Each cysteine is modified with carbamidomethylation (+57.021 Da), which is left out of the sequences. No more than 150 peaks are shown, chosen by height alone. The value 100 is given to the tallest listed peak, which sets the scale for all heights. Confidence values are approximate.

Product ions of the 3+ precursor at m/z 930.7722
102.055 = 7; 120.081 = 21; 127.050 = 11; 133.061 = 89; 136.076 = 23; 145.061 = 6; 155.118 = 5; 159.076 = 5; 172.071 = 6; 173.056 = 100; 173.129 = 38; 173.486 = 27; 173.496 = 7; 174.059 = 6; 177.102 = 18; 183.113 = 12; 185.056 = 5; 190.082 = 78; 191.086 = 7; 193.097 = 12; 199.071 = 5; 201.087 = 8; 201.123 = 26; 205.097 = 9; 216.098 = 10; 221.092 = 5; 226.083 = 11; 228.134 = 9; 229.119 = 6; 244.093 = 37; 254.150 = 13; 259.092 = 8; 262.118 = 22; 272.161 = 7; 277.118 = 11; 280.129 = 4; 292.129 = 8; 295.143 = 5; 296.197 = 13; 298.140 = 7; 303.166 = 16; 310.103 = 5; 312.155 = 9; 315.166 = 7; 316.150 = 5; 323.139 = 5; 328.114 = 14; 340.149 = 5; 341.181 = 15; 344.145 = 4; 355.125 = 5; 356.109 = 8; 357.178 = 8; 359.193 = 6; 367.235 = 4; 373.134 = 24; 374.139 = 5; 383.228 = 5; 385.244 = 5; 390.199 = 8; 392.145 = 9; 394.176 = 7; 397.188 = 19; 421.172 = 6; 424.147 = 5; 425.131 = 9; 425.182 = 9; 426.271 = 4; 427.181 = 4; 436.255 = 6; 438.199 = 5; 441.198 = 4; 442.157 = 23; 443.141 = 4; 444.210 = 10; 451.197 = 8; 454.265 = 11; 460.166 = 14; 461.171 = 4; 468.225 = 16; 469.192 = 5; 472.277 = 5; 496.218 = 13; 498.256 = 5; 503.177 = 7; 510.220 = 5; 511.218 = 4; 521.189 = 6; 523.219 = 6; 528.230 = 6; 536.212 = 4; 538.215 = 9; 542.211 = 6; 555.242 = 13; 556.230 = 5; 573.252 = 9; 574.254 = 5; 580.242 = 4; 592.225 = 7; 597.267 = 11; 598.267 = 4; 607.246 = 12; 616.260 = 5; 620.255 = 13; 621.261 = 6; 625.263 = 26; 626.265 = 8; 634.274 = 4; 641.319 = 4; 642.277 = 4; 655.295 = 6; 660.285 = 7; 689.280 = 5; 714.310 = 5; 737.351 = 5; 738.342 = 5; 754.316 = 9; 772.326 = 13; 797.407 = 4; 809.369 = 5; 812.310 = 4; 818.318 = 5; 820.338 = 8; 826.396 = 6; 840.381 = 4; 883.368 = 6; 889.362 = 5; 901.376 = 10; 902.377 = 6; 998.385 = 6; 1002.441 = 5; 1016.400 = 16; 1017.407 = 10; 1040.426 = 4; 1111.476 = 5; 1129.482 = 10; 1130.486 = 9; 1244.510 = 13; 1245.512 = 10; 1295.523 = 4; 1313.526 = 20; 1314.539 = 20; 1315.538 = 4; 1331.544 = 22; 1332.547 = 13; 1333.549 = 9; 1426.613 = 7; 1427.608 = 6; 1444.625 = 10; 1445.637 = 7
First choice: GFGYAEFEDLDSLLSALSLNEESLGN
Confidence: almost certain, 99%
PTMs: none
Calculated monoisotopic mass: 2789.2920 Da
Share of listed intensity explained: 70%
Source protein: Eukaryotic translation initiation factor 4B (EIF4B, P23588)
Residues: 138-163
Taxon: Homo sapiens
Observed mass: 2789.295 Da
Specificity: one end was not made by the enzyme
Matched peaks:
immonium E 102.055
immonium F 120.081
y1 133.061
immonium Y 136.076
int SA 159.076
y2-H2O 172.071
y2-NH3 173.056
int SL-CO 173.129
a2 177.102
int SL-H2O 183.113
y2 190.082
y2 13C 191.086
int GY-CO 193.097
int AE 201.087
int SL 201.123
b2 205.097
int NE-CO 216.098
int GY 221.092
int NE-H2O 226.083
int LN 228.134
int DL 229.119
int NE 244.093
int LSA-H2O 254.150
int EE 259.092
b3 262.118
int LSA 272.161
int EF 277.118
int GYA 292.129
int LDS-H2O 298.140
y3 303.166
int SLN 315.166
int LDS 316.150
int DLD 344.145
int NEE-H2O 355.125
int LNE 357.178
int SALS 359.193
int NEE 373.134
int NEE 13C 374.139
int LLSA 385.244
y4 390.199
int FED 392.145
a4 397.188
int GYAE 421.172
b4 425.182
int SLNE 444.210
int NEES 460.166
int NEES 13C 461.171
a5 468.225
b5 496.218
int YAEF 511.218
int EFED 521.189
a6 597.267
a6 13C 598.267
b6-H2O 607.246
b6 625.263
b6 13C 626.265
b7-H2O 754.316
b7 772.326
b8-H2O 883.368
b8 901.376
b8 13C 902.377
b9-H2O 998.385
b9 1016.400
b9 13C 1017.407
b10-H2O 1111.476
b10 1129.482
b10 13C 1130.486
b11 1244.510
b11 13C 1245.512
b12-H2O 1313.526
b12-H2O 13C 1314.539
b12-H2O 13C2 1315.538
b12 1331.544
b12 13C 1332.547
b12 13C2 1333.549
b13-H2O 1426.613
b13-H2O 13C 1427.608
b13 1444.625
b13 13C 1445.637

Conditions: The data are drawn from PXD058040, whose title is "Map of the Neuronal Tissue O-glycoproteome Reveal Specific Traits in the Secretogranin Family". Sampled organism(s): Homo sapiens. The proteins had been digested by trypsin. Fragmentation by HCD; spectra measured on Orbitrap Fusion.